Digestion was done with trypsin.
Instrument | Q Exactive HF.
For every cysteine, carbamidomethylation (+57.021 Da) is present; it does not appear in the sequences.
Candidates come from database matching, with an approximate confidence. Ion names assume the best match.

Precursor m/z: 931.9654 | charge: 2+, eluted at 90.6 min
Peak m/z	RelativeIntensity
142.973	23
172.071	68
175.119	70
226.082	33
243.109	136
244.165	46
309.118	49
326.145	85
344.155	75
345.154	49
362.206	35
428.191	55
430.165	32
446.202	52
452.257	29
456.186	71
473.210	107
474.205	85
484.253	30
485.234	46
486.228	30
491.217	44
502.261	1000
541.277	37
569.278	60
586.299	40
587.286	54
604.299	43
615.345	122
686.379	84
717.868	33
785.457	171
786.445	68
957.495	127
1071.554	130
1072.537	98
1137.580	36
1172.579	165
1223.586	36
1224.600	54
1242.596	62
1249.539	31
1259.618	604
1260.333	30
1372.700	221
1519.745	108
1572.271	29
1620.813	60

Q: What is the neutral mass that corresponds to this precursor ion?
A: It is 1861.916 Da, since (m/z − 1.00728) × 2 gives that value.

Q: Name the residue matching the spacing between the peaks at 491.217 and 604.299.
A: Gap 113.082: leucine or isoleucine (L/I), residue mass 113.084.

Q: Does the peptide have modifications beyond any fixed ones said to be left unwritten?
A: The answer is no.

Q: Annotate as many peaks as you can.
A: y1 +R = 175.119 | y4 +PTE = 502.261 | y5 +I = 615.345 | y6 +A = 686.379 | y7 +V = 785.457 | y9 +GD = 957.495 | y10 +N = 1071.554 | y11 +T = 1172.579 | y12 +S = 1259.618 | y13 +I = 1372.700 | y14 +F = 1519.745 | y15 +T = 1620.813 | b2 +NG = 172.071 | b3 +A = 243.109 | b4 +T = 344.155 | b5 +F = 491.217 | b6 +I = 604.299 | y4-H2O = 484.253 | y4-NH3 = 485.234 | y12-NH3 = 1242.596 | b3-NH3 = 226.082 | b4-H2O = 326.145 | b5-H2O = 473.210 | b5-NH3 = 474.205 | b6-H2O = 586.299 | b6-NH3 = 587.286 | internal TFI = 362.206

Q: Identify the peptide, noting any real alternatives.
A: NGATFISTNGDVAIPTER [secure, 99%]